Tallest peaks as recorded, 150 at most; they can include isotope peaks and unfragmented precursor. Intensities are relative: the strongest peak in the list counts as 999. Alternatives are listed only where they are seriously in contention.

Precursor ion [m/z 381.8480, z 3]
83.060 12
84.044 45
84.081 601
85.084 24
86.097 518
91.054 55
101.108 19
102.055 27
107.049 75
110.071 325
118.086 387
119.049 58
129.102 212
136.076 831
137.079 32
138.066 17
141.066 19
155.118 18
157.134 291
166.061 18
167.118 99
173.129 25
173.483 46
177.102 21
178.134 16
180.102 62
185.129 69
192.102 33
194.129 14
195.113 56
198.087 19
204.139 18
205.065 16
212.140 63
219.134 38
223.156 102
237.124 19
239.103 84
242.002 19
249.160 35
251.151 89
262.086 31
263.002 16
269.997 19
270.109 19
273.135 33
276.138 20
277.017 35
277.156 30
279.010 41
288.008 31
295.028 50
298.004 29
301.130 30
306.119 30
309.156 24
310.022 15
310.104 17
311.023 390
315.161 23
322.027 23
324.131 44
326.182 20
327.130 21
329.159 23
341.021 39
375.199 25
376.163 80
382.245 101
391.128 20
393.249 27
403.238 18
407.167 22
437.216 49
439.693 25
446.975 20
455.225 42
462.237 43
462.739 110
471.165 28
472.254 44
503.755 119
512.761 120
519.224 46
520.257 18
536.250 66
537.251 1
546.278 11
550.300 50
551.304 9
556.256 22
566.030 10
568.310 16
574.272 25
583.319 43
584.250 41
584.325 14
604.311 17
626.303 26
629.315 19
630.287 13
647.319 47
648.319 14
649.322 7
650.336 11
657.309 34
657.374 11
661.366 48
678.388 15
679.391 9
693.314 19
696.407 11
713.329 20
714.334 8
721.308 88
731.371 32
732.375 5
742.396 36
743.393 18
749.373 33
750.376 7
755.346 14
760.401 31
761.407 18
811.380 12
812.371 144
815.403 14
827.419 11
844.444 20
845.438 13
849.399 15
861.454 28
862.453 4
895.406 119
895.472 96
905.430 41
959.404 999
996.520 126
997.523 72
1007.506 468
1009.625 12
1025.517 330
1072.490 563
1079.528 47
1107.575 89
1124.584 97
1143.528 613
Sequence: ALM(+15.99)GEHIHYG - 98%
Modified residues: oxidation on M3 | Bond coverage: 7 of 9 | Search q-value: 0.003 | Source protein: Cbp/p300-interacting transactivator 2 (CITED2, Q99967) | Residues the ladder does not order: H6-I7, Y9-G10
Labelled peaks:
239.103	y2
376.163	y3
626.303	y5
755.346	y6
812.371	y7
959.404	y8
1072.490	y9
185.129	b2
905.430	b8
895.406	y8-CH4SO
167.118	b2-H2O
157.134	a2
1143.528	precursor
306.119	int GEH-H2O
324.131	int GEH
437.216	int GEHI
471.165	int M(+15.99)GEH
84.044	E-H2O immonium
86.097	L/I immonium
102.055	E immonium
110.071	H immonium
136.076	Y immonium
137.079	Y immonium iso1

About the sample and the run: The sample was prepared from Homo sapiens. The sample: run type: fraction series; strain: SK-N-MC expressing HLA-A*02:01; material: cells; health: Ewing sarcoma; treatment: untreated; extract: HLA class I peptides (bb7.2 immunoprecipitation); fraction: 7. Was there a digestion step? No, the peptides were measured without protease treatment. Instrument = Orbitrap Fusion.